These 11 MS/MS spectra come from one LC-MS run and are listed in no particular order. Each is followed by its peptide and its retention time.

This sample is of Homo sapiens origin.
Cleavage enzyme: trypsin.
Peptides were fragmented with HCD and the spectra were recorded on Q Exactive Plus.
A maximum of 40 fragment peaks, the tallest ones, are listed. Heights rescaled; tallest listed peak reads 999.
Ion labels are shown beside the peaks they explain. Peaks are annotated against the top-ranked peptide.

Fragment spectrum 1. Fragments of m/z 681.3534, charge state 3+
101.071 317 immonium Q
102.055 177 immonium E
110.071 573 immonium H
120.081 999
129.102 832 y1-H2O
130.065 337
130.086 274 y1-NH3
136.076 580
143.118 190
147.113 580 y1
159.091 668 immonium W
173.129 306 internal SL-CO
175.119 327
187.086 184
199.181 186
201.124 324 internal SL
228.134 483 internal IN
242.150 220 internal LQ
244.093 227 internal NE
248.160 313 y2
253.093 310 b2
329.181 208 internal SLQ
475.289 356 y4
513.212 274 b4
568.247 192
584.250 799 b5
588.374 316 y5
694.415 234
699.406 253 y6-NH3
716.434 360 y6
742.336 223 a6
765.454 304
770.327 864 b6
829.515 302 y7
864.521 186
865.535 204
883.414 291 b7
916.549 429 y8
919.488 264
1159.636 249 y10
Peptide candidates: {"HDM[Oxidation]LAWINESLQLNLTK": "almost certain, 99%"}
Elution time: 92.8 minutes

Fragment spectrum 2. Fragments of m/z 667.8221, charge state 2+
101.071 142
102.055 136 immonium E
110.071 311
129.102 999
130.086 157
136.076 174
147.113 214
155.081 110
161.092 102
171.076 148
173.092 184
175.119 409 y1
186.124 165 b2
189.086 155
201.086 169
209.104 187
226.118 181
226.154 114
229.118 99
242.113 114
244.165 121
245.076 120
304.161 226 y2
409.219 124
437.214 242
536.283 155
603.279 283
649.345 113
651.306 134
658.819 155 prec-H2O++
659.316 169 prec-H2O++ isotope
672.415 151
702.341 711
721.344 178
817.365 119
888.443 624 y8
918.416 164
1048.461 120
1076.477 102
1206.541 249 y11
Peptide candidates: {"KGTC[Carbamidomethyl]PSTLGEER": "almost certain, 99%"}
Elution time: 23.3 minutes

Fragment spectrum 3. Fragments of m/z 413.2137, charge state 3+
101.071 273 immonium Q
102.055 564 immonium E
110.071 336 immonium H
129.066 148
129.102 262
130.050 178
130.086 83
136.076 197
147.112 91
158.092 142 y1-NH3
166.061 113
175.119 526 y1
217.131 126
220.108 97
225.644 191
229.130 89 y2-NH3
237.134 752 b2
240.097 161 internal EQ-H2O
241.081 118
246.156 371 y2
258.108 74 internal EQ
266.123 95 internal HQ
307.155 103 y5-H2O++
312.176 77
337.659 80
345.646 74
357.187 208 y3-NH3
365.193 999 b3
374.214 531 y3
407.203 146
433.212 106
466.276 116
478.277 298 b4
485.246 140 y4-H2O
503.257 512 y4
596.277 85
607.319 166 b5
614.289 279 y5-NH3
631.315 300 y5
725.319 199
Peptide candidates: {"VHQLEQEQAR": "almost certain, 99%"}
Elution time: 19.6 minutes

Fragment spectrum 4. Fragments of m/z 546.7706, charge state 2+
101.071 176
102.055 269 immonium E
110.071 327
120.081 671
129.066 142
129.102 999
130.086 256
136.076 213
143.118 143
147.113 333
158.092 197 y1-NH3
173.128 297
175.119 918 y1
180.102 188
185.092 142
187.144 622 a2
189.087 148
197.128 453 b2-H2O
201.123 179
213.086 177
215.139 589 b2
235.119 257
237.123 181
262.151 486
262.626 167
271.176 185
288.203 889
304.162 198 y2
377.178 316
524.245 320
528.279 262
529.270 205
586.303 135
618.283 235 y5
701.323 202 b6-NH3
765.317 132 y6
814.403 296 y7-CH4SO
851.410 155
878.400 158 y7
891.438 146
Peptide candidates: {"TLLM[Oxidation]ENAER": "almost certain, 99%"}
Elution time: 35.7 minutes

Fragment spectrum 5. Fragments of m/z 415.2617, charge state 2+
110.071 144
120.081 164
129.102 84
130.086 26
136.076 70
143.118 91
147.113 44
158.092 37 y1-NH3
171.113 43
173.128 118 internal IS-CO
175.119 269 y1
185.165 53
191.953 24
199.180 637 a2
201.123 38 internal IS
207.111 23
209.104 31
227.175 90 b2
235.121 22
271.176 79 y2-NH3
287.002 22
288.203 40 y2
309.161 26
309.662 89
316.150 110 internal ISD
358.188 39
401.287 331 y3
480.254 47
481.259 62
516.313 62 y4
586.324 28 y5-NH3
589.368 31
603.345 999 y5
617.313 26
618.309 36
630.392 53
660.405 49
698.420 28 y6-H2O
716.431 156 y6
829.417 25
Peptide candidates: {"LISDIIR": "highly likely, 95%"}
Elution time: 57.2 minutes

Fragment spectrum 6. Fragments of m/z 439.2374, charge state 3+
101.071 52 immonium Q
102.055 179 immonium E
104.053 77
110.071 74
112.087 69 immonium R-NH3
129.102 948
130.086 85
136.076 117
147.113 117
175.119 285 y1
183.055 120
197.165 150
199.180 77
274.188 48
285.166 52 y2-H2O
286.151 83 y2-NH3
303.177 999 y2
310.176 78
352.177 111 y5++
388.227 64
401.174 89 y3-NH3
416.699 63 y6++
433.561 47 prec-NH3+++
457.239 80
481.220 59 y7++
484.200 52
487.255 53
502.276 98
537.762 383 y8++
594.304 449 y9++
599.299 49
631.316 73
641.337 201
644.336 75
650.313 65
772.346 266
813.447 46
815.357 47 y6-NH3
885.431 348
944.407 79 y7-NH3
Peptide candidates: {"KLLEEERDQR": "almost certain, 99%"}
Elution time: 21.9 minutes

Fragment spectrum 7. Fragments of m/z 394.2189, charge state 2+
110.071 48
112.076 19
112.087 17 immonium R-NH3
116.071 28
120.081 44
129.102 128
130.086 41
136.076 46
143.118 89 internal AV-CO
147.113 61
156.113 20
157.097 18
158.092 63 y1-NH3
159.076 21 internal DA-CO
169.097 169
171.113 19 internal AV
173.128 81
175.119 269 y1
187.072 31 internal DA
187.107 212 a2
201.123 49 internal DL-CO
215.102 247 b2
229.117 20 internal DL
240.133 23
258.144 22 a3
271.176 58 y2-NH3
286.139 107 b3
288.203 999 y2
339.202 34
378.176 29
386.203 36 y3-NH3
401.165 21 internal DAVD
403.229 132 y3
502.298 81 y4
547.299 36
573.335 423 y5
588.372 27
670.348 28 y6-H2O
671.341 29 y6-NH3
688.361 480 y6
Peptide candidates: {"VDAVDLR": "almost certain, 99%"}
Elution time: 38.2 minutes

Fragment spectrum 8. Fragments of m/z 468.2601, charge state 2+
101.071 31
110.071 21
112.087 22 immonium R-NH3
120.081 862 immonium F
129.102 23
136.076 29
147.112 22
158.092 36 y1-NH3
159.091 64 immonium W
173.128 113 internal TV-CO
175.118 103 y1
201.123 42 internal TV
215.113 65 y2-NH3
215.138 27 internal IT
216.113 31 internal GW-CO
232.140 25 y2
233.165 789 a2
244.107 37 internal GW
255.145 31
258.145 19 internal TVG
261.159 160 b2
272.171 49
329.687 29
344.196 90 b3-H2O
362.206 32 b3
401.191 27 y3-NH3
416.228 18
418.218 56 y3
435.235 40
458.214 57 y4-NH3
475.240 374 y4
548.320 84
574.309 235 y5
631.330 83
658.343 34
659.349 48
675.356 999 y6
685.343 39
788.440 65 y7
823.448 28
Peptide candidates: {"FITVGWGR": "almost certain, 99%"}
Elution time: 63.2 minutes

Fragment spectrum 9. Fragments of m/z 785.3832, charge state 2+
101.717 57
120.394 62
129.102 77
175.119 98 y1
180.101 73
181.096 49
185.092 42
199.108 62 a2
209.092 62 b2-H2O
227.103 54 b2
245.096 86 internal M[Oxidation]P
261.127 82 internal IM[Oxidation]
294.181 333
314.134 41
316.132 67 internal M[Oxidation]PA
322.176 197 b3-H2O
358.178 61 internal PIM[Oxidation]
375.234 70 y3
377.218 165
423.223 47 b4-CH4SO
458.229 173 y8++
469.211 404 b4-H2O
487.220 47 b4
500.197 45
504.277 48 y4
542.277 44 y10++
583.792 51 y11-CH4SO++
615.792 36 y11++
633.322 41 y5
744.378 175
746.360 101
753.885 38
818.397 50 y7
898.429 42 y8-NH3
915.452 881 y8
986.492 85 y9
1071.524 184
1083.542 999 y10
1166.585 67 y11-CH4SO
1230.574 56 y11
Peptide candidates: {"EPIM[Oxidation]PAPGQEETVR": "almost certain, 99%"}
Elution time: 36.5 minutes

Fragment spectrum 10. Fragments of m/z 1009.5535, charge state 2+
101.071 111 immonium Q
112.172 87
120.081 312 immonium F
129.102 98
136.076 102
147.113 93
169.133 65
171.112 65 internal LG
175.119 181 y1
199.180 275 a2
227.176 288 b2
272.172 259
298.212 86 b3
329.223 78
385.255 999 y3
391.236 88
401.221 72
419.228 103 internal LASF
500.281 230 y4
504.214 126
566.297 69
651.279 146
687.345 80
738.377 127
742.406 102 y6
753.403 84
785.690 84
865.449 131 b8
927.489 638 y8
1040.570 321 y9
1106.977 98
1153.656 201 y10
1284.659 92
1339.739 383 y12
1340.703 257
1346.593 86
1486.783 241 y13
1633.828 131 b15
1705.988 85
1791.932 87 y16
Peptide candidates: {"ILASFFGELLGQEIDPLR": "almost certain, 99%"}
Elution time: 111.6 minutes

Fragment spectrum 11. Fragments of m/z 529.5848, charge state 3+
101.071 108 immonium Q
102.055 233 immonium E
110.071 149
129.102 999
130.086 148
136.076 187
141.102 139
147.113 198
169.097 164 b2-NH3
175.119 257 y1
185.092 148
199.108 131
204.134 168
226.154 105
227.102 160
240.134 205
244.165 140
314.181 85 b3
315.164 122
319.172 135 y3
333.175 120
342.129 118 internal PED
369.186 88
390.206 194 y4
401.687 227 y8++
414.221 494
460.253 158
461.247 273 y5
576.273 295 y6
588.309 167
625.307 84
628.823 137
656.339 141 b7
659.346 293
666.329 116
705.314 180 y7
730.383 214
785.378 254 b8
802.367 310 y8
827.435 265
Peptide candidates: {"KGQPSSAEPEDAAGSR": "almost certain, 99%"}
Elution time: 19.4 minutes